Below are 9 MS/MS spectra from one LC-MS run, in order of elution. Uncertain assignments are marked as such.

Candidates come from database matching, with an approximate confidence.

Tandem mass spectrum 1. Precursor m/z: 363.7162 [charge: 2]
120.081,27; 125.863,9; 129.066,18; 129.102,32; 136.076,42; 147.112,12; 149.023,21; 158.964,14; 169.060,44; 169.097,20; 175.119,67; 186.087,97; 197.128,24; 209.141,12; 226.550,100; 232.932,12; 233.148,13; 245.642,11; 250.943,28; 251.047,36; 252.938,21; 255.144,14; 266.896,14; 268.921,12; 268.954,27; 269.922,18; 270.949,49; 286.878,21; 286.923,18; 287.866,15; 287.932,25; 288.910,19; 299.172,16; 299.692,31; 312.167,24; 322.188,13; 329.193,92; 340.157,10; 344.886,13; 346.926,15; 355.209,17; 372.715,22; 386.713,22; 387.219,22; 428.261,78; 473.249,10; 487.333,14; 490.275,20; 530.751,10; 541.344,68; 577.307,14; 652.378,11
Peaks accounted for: 175.119 = y1, 329.193 = y3, 428.261 = y4, 541.344 = y5, 186.087 = b2, 299.172 = b3, 255.144 = y2-NH3, 312.167 = y3-NH3, 652.378 = y6-NH3, 169.060 = b2-NH3
Candidates:
1) GQLVGPR, probability 60%

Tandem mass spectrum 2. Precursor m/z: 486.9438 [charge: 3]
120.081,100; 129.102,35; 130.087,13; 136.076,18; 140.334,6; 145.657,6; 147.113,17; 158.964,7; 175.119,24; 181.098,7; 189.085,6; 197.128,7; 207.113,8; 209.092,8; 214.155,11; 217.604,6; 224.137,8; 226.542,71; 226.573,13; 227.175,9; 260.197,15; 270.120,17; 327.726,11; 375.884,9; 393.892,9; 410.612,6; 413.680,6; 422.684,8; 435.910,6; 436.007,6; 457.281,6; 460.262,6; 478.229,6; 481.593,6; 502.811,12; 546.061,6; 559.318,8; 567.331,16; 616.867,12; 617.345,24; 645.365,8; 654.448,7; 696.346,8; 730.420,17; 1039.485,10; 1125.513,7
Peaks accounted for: 175.119 = y1, 654.448 = y5, 327.726 = y5^2, 502.811 = y8^2, 567.331 = y9^2, 616.867 = y10^2, 209.092 = b2-H2O
Candidates:
1) EPVENVHPIIRR, probability 90%

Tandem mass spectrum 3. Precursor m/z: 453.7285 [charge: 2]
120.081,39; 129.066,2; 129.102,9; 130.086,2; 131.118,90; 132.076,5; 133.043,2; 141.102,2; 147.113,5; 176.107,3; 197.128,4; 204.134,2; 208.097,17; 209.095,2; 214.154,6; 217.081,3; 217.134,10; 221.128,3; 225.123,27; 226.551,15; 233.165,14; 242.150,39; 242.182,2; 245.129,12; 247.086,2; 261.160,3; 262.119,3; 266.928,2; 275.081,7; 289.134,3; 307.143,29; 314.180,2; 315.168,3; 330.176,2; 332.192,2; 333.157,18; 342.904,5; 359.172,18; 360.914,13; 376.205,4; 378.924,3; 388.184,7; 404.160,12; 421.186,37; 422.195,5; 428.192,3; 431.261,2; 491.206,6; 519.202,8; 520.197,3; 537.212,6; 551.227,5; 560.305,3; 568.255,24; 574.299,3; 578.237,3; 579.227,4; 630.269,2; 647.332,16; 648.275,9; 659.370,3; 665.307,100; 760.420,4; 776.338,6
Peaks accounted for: 147.113 = y1, 307.143 = y2, 421.186 = y3, 568.255 = y4, 665.307 = y5, 333.157 = y5^2, 242.150 = b2, 129.102 = y1-H2O, 130.086 = y1-NH3, 289.134 = y2-H2O, 404.160 = y3-NH3, 551.227 = y4-NH3, 648.275 = y5-NH3, 776.338 = y6-NH3, 225.123 = b2-NH3, 214.154 = a2, 217.134 = int(PF-CO), 245.129 = int(PF), 247.086 = int(NC[Carbamidomethyl]-CO), 262.119 = int(FN), 275.081 = int(NC[Carbamidomethyl]), 359.172 = int(PFN), 519.202 = int(PFNC[Carbamidomethyl]), 120.081 = imm F, 133.043 = imm C(cam)
Candidates:
1) LQPFNC[Carbamidomethyl]K, probability 95%

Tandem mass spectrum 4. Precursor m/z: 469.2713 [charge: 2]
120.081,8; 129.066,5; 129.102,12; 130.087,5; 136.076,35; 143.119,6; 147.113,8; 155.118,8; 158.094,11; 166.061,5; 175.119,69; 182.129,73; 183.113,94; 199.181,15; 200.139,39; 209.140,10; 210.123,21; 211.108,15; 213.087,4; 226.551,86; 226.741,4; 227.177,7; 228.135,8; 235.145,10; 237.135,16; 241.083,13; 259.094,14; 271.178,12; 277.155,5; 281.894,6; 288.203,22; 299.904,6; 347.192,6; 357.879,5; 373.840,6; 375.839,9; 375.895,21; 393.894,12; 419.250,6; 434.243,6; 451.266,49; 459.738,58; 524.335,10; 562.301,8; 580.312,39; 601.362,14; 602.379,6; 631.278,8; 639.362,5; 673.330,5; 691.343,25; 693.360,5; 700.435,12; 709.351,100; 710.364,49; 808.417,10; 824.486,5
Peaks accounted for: none
Candidates: none found

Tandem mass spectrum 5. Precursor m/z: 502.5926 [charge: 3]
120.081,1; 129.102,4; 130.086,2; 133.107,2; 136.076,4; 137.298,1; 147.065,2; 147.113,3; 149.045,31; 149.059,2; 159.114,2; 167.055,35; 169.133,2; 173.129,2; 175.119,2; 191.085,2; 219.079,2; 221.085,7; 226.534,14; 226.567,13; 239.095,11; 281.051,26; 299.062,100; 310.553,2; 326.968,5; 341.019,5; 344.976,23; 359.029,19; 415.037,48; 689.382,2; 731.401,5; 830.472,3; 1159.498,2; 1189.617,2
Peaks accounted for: 147.113 = y1, 731.401 = y6, 830.472 = y7, 219.079 = b2, 129.102 = y1-H2O, 130.086 = y1-NH3, 191.085 = a2
Candidates:
1) MSVGATEVEVERAK, probability 90%

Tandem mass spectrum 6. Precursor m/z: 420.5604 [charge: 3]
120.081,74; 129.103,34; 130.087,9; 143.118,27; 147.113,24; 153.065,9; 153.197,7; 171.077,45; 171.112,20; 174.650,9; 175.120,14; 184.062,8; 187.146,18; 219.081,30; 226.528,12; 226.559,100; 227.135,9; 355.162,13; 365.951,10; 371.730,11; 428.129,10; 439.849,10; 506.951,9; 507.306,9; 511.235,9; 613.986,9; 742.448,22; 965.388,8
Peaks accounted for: none
Candidates: unknown

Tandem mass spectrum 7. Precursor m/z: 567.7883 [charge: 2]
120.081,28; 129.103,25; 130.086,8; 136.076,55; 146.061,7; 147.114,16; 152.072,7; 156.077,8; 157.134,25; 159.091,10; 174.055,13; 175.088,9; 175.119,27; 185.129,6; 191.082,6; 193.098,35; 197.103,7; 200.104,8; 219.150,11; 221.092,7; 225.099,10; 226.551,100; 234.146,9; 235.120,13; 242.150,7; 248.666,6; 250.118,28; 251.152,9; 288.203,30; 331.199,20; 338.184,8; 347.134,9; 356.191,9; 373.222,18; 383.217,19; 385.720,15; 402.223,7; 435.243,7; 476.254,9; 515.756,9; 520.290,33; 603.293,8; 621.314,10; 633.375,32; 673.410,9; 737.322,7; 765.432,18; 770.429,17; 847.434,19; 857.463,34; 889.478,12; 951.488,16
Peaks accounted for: none
Candidates: no confident match

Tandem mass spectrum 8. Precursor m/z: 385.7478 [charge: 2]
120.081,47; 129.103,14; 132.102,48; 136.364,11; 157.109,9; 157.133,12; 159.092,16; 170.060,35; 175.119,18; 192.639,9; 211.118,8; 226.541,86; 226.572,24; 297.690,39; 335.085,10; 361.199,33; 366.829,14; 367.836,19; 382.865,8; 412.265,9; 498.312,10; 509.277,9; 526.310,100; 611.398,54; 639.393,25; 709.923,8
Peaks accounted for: 132.102 = y1, 412.265 = b4, 526.310 = b5, 639.393 = b6, 211.118 = b2-NH3, 509.277 = b5-NH3, 498.312 = a5, 611.398 = a6
Candidates:
1) ARLANLL, probability 50%

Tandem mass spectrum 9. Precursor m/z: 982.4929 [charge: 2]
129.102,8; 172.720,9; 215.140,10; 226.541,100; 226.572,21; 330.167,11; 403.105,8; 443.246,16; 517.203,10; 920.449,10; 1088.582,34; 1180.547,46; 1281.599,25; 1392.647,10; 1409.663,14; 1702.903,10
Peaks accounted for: none
Candidates: unidentified

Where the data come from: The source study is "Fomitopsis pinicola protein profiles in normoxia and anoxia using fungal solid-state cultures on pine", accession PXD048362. Organism(s): Fomitopsis pinicola. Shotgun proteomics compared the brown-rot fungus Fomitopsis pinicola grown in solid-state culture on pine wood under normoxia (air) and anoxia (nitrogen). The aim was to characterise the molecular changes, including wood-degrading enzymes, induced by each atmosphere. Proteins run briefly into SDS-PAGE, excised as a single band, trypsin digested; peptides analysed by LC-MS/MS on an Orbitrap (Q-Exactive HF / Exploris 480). The protein sample was treated with trypsin for digestion. Tandem mass spectra were obtained on Orbitrap Exploris 480.